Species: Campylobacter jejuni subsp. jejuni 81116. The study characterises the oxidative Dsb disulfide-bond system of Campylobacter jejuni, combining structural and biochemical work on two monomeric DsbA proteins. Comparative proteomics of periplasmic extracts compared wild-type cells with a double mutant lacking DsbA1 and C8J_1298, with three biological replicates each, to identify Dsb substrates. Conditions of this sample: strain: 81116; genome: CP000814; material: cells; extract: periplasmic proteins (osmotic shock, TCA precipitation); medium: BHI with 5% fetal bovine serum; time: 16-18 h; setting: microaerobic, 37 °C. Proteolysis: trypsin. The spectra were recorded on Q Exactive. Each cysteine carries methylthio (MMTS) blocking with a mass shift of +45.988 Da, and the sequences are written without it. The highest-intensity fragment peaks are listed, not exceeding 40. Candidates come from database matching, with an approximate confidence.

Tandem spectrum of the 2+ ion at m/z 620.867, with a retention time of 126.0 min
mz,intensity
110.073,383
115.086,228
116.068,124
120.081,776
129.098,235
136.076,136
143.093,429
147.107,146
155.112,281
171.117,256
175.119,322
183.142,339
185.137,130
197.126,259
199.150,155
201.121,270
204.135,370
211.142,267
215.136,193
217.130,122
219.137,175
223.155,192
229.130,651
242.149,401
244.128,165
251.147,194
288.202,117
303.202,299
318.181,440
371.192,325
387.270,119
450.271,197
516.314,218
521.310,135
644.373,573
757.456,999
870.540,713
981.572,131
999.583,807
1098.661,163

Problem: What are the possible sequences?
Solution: AAVEILQEVLR (99%)

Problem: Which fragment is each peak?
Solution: {"a2": 115.086, "y1": 175.119, "b3": 242.149, "y2": 288.202, "b4": 371.192, "y3": 387.270, "y4": 516.314, "y5": 644.373, "y6": 757.456, "y7": 870.540, "y8-H2O": 981.572, "y8": 999.583, "y9": 1098.661}